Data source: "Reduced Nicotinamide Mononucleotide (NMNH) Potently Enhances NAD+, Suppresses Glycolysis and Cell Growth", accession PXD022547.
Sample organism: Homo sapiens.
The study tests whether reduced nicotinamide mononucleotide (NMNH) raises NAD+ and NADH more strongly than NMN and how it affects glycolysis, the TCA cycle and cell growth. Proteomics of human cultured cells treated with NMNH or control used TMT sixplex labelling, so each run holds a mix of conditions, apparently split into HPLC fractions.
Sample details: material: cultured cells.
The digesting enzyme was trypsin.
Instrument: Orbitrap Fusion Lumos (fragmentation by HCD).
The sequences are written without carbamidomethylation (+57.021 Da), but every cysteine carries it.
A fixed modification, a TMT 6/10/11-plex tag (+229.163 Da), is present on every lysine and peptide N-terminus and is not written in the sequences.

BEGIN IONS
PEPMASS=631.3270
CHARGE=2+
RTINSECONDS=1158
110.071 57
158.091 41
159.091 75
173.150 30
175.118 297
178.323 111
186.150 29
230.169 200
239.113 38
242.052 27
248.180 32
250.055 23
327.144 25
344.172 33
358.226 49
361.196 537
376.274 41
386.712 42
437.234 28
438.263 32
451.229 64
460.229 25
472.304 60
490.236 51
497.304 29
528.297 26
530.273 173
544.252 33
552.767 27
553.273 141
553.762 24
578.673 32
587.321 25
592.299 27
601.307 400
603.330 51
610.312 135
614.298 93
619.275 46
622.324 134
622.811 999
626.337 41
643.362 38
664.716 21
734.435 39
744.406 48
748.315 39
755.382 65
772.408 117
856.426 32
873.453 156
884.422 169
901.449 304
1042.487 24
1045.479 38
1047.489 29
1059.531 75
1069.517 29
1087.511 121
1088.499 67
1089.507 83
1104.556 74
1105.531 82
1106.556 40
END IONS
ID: QREEEWR - very strong, 99%
Modifications: only the fixed ones; Elemental formula: C51[13C]4H85N16[15N]O17; Precursor error: -1.5 ppm; Bonds covered: 6 of 6; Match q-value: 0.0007; Protein: Hsp90 co-chaperone Cdc37-like 1 (CDC37L1, Q7L3B6); Protein positions: 105-111; Stretches of unproven order: none
Fragment matches:
158.091 → y1-NH3
159.091 → imm(W)
175.118 → y1
230.169 → cleaved tag
344.172 → y2-NH3
358.226 → b1
361.196 → y2
386.712 → b4++
451.229 → b5++
490.236 → y3
497.304 → b2-NH3
619.275 → y4
622.324 → precursor-H2O++
622.811 → precursor-NH3++
626.337 → b3-NH3
643.362 → b3
748.315 → y5
755.382 → b4-NH3
772.408 → b4
873.453 → a5
884.422 → b5-NH3
901.449 → b5
1059.531 → a6
1069.517 → b6-H2O
1087.511 → b6